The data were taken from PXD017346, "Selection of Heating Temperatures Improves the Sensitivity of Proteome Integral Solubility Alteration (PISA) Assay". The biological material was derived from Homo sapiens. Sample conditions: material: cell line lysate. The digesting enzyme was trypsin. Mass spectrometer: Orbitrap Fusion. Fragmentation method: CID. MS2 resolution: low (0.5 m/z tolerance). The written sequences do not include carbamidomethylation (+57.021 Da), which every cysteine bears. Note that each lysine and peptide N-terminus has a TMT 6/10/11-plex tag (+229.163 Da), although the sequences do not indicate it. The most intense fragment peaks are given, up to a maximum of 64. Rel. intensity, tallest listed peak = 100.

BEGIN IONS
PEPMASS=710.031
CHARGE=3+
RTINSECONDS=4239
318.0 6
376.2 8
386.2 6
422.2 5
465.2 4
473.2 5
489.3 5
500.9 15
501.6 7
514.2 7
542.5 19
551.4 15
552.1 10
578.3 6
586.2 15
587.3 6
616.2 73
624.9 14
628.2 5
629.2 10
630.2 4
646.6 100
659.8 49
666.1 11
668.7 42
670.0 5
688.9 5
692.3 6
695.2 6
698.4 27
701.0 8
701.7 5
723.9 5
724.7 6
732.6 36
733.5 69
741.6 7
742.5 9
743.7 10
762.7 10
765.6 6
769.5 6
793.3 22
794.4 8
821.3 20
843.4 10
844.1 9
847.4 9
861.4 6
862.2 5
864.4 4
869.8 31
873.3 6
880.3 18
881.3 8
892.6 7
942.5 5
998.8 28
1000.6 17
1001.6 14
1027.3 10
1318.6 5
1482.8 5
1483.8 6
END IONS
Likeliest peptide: GVSLPLGFTFSFPCQQN
Confidence: confident
Bond coverage: 9 of 16; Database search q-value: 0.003; Neutral mass: 2127.071 Da; Residues the ladder does not order: G1-V2, P5-F8, P13-Q16
Marked peaks: b2 at 386.2; b3 at 473.2; b8++ at 500.9; b9-H2O++ at 542.5; b9++ at 551.4; b4 at 586.2; b4 13C at 587.3; b10-H2O++ at 616.2; b10++ at 624.9; y5-H2O at 628.2; y5-NH3 at 629.2; y5-NH3 13C at 630.2; y5 at 646.6; b11-H2O++ at 659.8; b11++ at 668.7; y6 at 793.3; y6 13C at 794.4; y7 at 880.3; y7 13C at 881.3; b16++ at 998.8; b8 at 1000.6; b8 13C at 1001.6; y8 at 1027.3; b12 at 1482.8